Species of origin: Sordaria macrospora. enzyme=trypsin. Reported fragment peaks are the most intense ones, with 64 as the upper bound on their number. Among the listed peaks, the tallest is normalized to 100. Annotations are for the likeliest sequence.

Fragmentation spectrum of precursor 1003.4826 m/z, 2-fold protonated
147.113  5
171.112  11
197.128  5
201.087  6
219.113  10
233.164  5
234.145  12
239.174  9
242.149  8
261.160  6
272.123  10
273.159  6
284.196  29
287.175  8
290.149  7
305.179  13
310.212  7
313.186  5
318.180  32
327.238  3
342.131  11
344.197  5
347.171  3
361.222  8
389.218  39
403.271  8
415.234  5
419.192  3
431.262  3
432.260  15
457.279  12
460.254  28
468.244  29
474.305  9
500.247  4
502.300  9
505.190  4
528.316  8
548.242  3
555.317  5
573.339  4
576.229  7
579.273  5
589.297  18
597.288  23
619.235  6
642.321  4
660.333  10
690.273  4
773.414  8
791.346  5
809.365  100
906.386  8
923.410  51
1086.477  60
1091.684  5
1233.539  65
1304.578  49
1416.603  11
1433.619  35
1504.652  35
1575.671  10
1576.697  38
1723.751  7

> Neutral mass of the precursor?
The value is 2004.951 Da, the product of (m/z − 1.00728) and 2.

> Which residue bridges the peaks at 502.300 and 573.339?
Observed 71.039, residue mass 71.037, matched to alanine (A).

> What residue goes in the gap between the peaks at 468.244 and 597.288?
The spacing of 129.044 matches glutamate (E), whose residue mass is 129.043.

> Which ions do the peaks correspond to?
147.113: y1
171.112: b2
201.087: internal AE
219.113: internal FA
233.164: internal LF-CO
234.145: y2
261.160: internal LF
272.123: internal AAE
284.196: b3
290.149: internal FAA
305.179: y3
318.180: internal GLF
342.131: internal PDE
389.218: internal GLFA
403.271: a4
419.192: internal FAAE
431.262: b4
468.244: y4
474.305: a5
502.300: b5
505.190: internal PDEY
573.339: b6
576.229: internal PDEYA
579.273: y5-H2O
597.288: y5
773.414: b8
791.346: y7-H2O
809.365: y7
906.386: y8-NH3
923.410: y8
1086.477: y9
1233.539: y10
1304.578: y11
1416.603: y12-NH3
1433.619: y12
1504.652: y13

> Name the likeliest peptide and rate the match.
IGLFAAEAFYNPDEYASK
Reliability: 99%
Other contenders: none